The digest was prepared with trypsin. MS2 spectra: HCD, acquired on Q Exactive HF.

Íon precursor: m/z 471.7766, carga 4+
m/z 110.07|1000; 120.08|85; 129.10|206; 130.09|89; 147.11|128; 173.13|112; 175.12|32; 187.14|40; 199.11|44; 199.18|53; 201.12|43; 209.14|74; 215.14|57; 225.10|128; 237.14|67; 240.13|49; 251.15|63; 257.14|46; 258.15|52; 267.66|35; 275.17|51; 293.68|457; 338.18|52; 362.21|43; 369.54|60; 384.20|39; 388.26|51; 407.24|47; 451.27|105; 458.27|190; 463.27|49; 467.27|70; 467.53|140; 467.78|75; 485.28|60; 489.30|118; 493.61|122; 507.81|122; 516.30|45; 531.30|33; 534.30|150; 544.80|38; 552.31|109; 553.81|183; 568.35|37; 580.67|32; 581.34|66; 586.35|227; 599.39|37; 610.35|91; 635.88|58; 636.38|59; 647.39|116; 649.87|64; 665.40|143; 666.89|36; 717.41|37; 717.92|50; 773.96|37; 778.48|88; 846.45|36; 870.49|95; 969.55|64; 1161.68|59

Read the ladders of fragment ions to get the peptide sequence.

For the precursor at m/z 471.7766 in charge state 4+, the neutral mass is 1883.077 Da.

y-ion ladder, read starting at the C-terminus, from H2O plus a proton (19.018):
y1 147.11: +128.09 = K
y2 275.17: +128.06 = Q
y3 388.26: +113.09 = L/I
y4 489.30: +101.04 = T
y5 586.35: +97.05 = P
y7 870.49: +284.14 = a mass that would fit F + H, or Q + R
y8 969.55: +99.06 = V
From the last y ion to the intact peptide (MH+): 914.53 = a stretch of undetermined residues

The b-ion series, read from the N-terminus, with a start of 1.007 (one proton):
b2 225.10: +224.09 = a mass that would fit H + S
b3 338.18: +113.08 = L/I
b4 451.27: +113.09 = L/I
b5 552.31: +101.04 = T
b6 665.40: +113.09 = L/I
b7 778.48: +113.08 = L/I
b 1161.68: +383.20 = a stretch of undetermined residues

Joining the ladders at b 778.48 and y 969.55: 137.06 = H
Joining the ladders at b 1161.68 and y 870.49: 147.08 = F
Joining the ladders at b 1161.68 and y 586.35: 137.06 = H

From these steps alone: [gap 224.09]LLTLLHVFHPTLQK. Leu and Ile weigh the same, so both are written L.

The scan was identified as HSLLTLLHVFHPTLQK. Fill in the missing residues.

- HS: calculated 224.091, observed 224.09
Peptide mass: 1883.078 Da (calculated).

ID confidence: 99%
Interpreted peaks:
immonium H 110.07
immonium F 120.08
y1-H2O 129.10
y1-NH3 130.09
y1 147.11
int(SL-CO) 173.13
int(LT-CO) 187.14
int(PT) 199.11
int(SL) 201.12
int(HV-CO) 209.14
int(LT) 215.14
b2 225.10
int(HV) 237.14
int(LH) 251.15
y2-NH3 258.15
b5-H2O 2+ 267.66
y2 275.17
y5 2+ 293.68
b3 338.18
y6 2+ 362.21
y9 3+ 369.54
int(HVF) 384.20
y3 388.26
y10 3+ 407.24
b4 451.27
b8 2+ 458.27
precursor-H2O 4+ 467.27
precursor-NH3 4+ 467.53
precursor-NH3 4+ isotope 467.78
y8 2+ 485.28
y4 489.30
b9 2+ 507.81
b5-H2O 534.30
y9-H2O 2+ 544.80
b5 552.31
y9 2+ 553.81
y5-H2O 568.35
b10 2+ 581.34
y5 586.35
y10 2+ 610.35
b6-H2O 647.39
b11 2+ 649.87
b6 665.40
y11 2+ 666.89
y12 2+ 717.41
y12 2+ isotope 717.92
y13 2+ 773.96
b7 778.48
y7 870.49
y8 969.55
b10 1161.68